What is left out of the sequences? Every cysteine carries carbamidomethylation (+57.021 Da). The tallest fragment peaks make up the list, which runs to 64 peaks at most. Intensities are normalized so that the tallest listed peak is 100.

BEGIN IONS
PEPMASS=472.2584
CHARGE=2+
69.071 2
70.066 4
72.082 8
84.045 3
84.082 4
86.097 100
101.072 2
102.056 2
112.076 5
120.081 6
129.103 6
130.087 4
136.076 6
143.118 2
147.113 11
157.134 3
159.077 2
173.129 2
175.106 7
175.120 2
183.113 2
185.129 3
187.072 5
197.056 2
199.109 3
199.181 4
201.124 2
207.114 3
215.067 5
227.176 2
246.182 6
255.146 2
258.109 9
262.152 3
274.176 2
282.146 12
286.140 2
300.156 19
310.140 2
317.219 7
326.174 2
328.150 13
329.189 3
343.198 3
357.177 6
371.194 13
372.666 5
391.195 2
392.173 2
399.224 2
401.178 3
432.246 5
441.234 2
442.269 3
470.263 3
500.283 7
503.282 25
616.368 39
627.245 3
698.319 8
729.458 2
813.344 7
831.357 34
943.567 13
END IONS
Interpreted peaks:
y1 +K: 147.113
y2 +V: 246.182
y3 +A: 317.219
y4 +D: 432.246
y5 +A: 503.282
y6 +L: 616.368
y7 +I: 729.458
b2 +(fo)-DA: 215.067
b3 +I: 328.150
b4 +L: 441.234
y1-H2O: 129.103
y1-NH3: 130.087
b2-H2O: 197.056
b3-H2O: 310.140
a2: 187.072
a3: 300.156
internal AI-CO: 157.134
internal AI: 185.129
internal IL-CO: 199.181
internal IL: 227.176
internal ADA: 258.109
internal DAV: 286.140
internal ADAV: 357.177
internal LADA: 371.194
Imm-V: 72.082
Imm-K-NH3: 84.082
Imm-L/I: 86.097
Peptide: (fo)-DAILADAVK - 85%
Share of listed intensity explained: 64%
Source protein: Pyruvate carboxylase (SMACR_05967, A0A8S8ZUM7)
Protein positions: 276-284

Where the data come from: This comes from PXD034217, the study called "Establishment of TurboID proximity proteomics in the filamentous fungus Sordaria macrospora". The sample originates from Sordaria macrospora. Conditions of this sample: material: mycelium; medium: Sordaria Westergaard's medium with 50 nM biotin and 40 mg/L arginine; time: 4 days growth; treatment: biotin boost 10 µM, 30 min; extract: biotin affinity purification (Strep-Tactin). Protease used: trypsin. Instrument | Q Exactive HF. Note that fragments of known charge are reported as if singly charged.